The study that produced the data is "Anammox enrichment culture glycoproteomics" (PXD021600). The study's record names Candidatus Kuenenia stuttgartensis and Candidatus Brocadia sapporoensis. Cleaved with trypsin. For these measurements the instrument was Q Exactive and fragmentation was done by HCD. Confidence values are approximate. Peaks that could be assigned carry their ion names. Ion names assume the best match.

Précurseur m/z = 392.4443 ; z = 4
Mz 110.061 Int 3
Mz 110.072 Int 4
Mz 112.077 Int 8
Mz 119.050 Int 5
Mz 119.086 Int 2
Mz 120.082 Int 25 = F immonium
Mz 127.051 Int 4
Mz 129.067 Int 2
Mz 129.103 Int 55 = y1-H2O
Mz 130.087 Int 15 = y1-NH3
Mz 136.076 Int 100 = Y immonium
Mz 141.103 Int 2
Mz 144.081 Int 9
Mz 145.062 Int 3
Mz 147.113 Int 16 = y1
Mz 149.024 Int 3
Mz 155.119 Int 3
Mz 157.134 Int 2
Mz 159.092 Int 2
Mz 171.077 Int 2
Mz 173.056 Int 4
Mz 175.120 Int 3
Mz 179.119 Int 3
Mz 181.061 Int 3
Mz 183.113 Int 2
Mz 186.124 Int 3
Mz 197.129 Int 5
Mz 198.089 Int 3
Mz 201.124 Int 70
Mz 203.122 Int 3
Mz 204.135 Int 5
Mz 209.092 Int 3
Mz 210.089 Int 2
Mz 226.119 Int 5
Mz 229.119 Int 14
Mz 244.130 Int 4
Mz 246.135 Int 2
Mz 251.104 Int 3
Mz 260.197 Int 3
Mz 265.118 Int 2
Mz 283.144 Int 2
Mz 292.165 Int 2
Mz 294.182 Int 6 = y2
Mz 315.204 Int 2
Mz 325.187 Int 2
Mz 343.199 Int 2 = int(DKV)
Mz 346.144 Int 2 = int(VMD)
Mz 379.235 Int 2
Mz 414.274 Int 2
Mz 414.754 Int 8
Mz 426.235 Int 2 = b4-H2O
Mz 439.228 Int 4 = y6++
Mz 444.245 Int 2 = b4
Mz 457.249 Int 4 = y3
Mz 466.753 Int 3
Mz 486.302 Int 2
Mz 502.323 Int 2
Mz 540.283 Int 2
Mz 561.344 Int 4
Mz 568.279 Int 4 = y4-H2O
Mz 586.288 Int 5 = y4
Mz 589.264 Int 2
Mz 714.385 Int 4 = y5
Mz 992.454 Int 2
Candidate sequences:
- TDKVMDYKEYFK - 99%
Mods: none | Chemical formula: C72H107N15O22S | Calculated monoisotopic mass: 1565.7436 Da | Mass error: +2.9 ppm | Bonds covered: 7 of 11 | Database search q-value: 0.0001 | Precursor neutral mass: 1565.748 Da | Residues whose order the peaks leave open: T1-V4, M5-D6